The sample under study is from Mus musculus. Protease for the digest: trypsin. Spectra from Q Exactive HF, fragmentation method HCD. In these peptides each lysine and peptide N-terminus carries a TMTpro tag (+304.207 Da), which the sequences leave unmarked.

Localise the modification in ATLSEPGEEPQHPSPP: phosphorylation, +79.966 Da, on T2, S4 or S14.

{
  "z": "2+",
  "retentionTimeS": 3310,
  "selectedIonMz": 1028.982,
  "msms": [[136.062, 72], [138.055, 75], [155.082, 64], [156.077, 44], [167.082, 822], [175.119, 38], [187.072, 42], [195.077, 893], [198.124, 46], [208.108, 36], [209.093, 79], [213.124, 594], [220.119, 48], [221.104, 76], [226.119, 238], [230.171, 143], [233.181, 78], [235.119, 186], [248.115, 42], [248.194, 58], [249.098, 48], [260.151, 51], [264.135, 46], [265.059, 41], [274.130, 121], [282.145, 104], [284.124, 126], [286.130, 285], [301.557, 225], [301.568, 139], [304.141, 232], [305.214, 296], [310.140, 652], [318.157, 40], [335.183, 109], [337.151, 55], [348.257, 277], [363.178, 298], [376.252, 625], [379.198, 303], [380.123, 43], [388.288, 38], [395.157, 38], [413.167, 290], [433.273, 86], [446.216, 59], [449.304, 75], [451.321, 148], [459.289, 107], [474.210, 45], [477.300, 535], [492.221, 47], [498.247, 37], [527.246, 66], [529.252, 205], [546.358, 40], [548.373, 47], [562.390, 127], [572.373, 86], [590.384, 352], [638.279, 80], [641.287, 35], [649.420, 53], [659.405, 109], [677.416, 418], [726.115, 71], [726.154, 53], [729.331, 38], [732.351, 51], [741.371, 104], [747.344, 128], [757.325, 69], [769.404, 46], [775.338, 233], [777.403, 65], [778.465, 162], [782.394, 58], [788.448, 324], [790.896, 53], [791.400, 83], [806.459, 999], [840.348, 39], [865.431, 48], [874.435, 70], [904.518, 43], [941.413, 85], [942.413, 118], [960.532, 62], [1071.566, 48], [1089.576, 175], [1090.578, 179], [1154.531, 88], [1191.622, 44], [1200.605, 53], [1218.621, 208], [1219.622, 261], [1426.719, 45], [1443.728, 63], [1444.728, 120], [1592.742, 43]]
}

So it is S14: ATLSEPGEEPQHPS(ph)PP. Evidence: b4 at 677.416, b5 at 806.459 and b9 at 1218.621. Fits S14. Does not fit S4. Ion(s) b2 at 477.300, b4 at 677.416 and b5 at 806.459: match for S14, no match for T2.

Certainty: 99%
Fragment ions: y2 (213.124); y3 (380.123); b1 (376.252); b2 (477.300); b3 (590.384); b4 (677.416); b5 (806.459); b7 (960.532); b8 (1089.576); b9 (1218.621); b11 (1443.728); b12²⁺ (790.896); y3-H3PO4 (282.145); y4-H3PO4 (379.198); y7-H3PO4 (741.371); b2-H2O (459.289); b3-H2O (572.373); b4-H2O (659.405); b5-H2O (788.448); b8-H2O (1071.566); b9-H2O (1200.605); a1 (348.257); a2 (449.304); a3 (562.390); a4 (649.420); a5 (778.465); internal-EPG (284.124); internal-PQH (363.178); internal-EPGE (413.167); internal-EPQH (492.221); internal-PGEEPQ (638.279); whole tag (305.214); b12²⁺+i (791.400); b8+i (1090.578); b9+i (1219.622)